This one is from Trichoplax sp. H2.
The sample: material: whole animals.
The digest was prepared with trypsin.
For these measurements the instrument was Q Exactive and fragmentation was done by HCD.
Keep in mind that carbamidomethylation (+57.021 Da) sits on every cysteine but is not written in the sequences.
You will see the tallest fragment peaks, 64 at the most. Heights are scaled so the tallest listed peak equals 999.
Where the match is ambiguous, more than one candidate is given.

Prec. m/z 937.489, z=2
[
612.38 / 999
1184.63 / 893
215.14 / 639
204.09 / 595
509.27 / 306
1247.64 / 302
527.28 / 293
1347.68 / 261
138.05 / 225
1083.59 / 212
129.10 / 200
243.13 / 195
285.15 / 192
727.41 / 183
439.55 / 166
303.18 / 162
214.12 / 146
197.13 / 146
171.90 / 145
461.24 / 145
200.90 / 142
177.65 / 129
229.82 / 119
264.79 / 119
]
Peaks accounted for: 303.18 (y_2 +QR); 612.38 (y_5 +PIV); 727.41 (y_6 +D); 1184.63 (y_10); 1347.68 (y_11 +Y); 243.13 (b_2 +EI); 527.28 (b_5 +VNA); 509.27 (b_5-18); 215.14 (a_2); 214.12 (int. VN)
Top candidate: EIVNAYTELNDPIVQR
Estimated probability: 90%
Modified residues: none
Intensity explained: 59%
Source protein: Lysine--tRNA ligase (TRIADDRAFT_50208, B3RVL3)
Residues: 458-473
Measured neutral mass: 1872.963 Da
Residues whose order the peaks leave open: E1-I2, V3-A5, T7-N10, P12-V14, Q15-R16